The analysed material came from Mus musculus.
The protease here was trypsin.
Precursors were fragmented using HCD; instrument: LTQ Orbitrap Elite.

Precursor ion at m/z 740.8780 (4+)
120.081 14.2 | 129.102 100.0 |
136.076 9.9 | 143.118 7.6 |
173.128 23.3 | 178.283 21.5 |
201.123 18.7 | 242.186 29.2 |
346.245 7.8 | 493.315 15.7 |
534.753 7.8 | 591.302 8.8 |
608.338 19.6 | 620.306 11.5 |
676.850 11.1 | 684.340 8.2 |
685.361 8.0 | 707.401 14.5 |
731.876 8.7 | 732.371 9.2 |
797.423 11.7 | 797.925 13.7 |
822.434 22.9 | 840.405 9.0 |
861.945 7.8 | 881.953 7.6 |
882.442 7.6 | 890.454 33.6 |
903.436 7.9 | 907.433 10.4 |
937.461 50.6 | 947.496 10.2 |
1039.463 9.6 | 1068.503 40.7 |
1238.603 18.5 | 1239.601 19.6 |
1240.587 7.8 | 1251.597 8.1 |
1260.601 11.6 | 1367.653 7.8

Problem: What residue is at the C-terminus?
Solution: K = lysine.

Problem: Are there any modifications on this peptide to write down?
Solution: No modification to report.

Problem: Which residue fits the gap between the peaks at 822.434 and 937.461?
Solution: The observed gap, 115.027, agrees with the residue mass of aspartate (D), 115.027.

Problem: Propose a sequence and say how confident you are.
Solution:
#1 LKTVLSANADHMAQIEGLMDDVDFKAK (prob. 0.99)

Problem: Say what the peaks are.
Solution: 346.245 y(3), 493.315 y(4), 608.338 y(5), 707.401 y(6), 822.434 y(7), 937.461 y(8), 1068.503 y(9), 534.753 y(9)^2, 591.302 y(10)^2, 1238.603 y(11), 1367.653 y(12), 684.340 y(12)^2, 840.405 y(15)^2, 242.186 b(2), 676.850 b(13)^2, 797.423 b(15)^2, 861.945 b(16)^2, 890.454 b(17)^2, 129.102 y(1)-H2O, 201.123 y(2)-NH3, 1251.597 y(23)-NH3^2, 731.876 b(14)-H2O^2, 732.371 b(14)-NH3^2, 881.953 b(17)-NH3^2, 120.081 imm(F), 797.925 b(15)^2+i, 1239.601 y(11)+i

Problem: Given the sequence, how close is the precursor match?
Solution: From the calculated m/z, 740.8769, an error of +1.5 ppm follows.